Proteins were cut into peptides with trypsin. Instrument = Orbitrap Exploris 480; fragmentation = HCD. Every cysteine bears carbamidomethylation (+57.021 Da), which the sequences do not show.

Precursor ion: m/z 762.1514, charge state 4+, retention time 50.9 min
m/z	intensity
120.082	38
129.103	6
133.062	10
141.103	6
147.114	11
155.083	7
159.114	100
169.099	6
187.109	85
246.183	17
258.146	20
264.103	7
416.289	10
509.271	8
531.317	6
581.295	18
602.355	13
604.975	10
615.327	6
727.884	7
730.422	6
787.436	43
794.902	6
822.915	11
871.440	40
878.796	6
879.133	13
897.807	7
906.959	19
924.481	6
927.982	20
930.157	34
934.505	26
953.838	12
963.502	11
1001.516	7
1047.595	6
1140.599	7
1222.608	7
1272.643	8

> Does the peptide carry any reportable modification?
None.

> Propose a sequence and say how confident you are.
  SVAPGPSGLAEHLRNPQATDLFGQADAVVK (0.99)

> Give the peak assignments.
147.114: y1; 246.183: y2; 416.289: y4; 531.317: y5; 602.355: y6; 787.436: y8; 934.505: y9; 1047.595: y10; 1140.599: y21++; 878.796: y25+++; 897.807: y26+++; 930.157: y27+++; 953.838: y28+++; 187.109: b2; 258.146: b3; 509.271: b6; 129.103: y1-H2O; 169.099: b2-H2O; 159.114: a2; 155.083: int. PG; 120.082: imm. F; 879.133: y25+++ M+1

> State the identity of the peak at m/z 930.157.
The annotation at m/z 930.157 is y27+++, which stands for the last 27 residues (PGPSGLAEHLRNPQATDLFGQADAVVK), charge 3+.

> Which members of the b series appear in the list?
b2, b3 and b6.